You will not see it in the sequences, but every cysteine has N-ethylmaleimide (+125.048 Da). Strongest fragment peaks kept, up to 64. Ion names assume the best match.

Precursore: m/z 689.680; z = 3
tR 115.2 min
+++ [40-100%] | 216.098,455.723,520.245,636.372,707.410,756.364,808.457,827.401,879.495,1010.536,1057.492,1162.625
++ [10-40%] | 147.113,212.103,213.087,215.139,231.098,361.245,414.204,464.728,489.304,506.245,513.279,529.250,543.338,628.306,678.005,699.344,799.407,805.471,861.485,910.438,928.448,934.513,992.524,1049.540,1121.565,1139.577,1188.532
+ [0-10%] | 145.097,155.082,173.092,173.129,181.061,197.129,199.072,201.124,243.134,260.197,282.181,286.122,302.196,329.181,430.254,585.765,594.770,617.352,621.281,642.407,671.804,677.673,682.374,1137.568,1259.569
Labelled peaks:
145.097	int(AT-CO)
147.113	y(1)
155.082	int(AT-H2O)
173.092	int(AT)
197.129	int(TL-H2O)
213.087	int(TE-H2O)
215.139	int(TL)
231.098	int(TE)
243.134	int(LE)
260.197	y(2)
361.245	y(3)
414.204	b(8) 2+
455.723	b(9)-H2O 2+
464.728	b(9) 2+
489.304	y(4)
513.279	b(4)
520.245	b(10)-H2O 2+
529.250	b(10) 2+
585.765	b(11)-H2O 2+
594.770	b(11) 2+
621.281	b(12)-H2O 2+
628.306	b(5)
636.372	y(5)
671.804	b(13)-H2O 2+
699.344	b(6)
707.410	y(6)
756.364	b(7)
799.407	a(8)
808.457	y(7)
827.401	b(8)
861.485	y(8)-H2O
879.495	y(8)
910.438	b(9)-H2O
928.448	b(9)
992.524	y(9)-H2O
1010.536	y(9)
1057.492	b(10)
1121.565	y(10)-H2O
1139.577	y(10)
1188.532	b(11)
1259.569	b(12)
Candidates, best first:
1. NRLEDAGATEMATAFQTLK (prob. 0.99)
Calculated monoisotopic mass: 2066.0103 Da | Intensity explained: 78% | Cleavages seen: 15 of 18 | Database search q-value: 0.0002

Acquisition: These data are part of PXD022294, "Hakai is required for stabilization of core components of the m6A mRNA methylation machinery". The sample under study is from Drosophila melanogaster. The sample: strain: S2R+; material: cells; silac mix: Hakai knockdown (heavy) vs lacZ control knockdown (light), forward. Peptides were produced with trypsin as the protease. The instrument was Q Exactive Plus, and the fragmentation method was HCD.